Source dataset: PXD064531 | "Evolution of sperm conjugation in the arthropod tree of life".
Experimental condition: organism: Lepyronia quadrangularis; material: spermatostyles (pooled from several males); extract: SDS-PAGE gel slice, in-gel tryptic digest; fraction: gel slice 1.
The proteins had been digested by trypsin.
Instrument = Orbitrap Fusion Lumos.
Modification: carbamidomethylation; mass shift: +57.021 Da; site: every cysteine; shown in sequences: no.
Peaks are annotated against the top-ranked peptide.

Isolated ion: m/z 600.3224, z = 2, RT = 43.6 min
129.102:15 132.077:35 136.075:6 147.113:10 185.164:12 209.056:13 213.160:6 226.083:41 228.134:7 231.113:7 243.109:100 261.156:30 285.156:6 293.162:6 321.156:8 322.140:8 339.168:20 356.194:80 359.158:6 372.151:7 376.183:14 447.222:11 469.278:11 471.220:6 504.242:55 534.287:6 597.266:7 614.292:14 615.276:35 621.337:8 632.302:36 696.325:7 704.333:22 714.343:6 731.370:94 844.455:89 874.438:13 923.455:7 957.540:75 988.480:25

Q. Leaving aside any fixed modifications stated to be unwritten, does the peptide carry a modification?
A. No.

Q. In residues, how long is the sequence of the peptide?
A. The peptide has 11 residues.

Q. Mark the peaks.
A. [(129.102, "y1-H2O"), (147.113, "y1"), (185.164, "internal IV-CO"), (213.160, "internal IV"), (226.083, "b2-NH3"), (243.109, "b2"), (261.156, "y2"), (339.168, "b3-NH3"), (356.194, "b3"), (372.151, "internal EGAN"), (469.278, "b4"), (614.292, "y6-H2O"), (615.276, "y6-NH3"), (632.302, "y6"), (714.343, "y7-NH3"), (731.370, "y7"), (844.455, "y8"), (957.540, "y9")]

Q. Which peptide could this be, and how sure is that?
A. NQLIVEGANNK
Confidence in the match: 99%

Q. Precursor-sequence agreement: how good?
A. Theoretical m/z = 600.3226, thus error = -0.3 ppm.

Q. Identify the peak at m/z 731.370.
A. Peak at m/z 731.370, assigned y7: the last 7 residues (VEGANNK), charge 1+.

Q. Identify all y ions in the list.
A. y1, y2, y6, y7, y8 and y9.

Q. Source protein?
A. Dynein heavy chain ATP-binding dynein motor region domain-containing protein (g.1360, A0A1B6H514, Cuerna arida), residues 13 to 23.